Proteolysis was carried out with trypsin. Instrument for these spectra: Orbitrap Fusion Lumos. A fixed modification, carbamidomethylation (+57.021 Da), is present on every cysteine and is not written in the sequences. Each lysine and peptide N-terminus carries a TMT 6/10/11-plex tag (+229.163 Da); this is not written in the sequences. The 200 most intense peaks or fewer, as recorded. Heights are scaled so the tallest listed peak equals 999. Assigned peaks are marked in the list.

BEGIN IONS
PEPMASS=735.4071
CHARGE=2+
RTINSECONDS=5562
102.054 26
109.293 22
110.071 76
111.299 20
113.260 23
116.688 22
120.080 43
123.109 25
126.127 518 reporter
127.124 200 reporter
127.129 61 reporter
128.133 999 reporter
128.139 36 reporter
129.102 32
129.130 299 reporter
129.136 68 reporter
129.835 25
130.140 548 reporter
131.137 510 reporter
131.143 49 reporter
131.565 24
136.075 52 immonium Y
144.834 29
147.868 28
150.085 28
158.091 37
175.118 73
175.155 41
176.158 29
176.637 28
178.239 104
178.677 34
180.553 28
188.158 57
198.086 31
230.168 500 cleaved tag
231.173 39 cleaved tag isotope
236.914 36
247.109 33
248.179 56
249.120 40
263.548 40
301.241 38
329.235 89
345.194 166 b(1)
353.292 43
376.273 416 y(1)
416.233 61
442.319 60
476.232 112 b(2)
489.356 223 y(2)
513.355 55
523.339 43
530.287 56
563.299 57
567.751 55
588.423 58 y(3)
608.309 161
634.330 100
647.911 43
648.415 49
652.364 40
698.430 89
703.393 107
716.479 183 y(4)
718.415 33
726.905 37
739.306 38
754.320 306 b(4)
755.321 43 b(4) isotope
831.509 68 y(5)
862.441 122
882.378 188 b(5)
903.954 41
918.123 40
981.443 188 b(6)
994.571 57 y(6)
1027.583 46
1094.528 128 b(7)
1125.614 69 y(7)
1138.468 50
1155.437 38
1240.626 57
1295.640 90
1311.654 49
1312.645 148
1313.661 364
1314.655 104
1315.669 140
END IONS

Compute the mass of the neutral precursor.
1468.800 Da, which is the difference m/z − 1.00728 multiplied by 2.

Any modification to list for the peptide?
None.

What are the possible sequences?
DMYDQVLK
Reliability: 0.99

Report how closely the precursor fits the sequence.
m/z calculated: 735.4073. Resulting error: -0.3 ppm.

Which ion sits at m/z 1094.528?
The signal at m/z 1094.528 corresponds to b(7), namely the first 7 residues (DMYDQVL), charge 1+.

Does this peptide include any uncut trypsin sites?
It has none.

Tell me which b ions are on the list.
b1, b2, b4, b5, b6 and b7.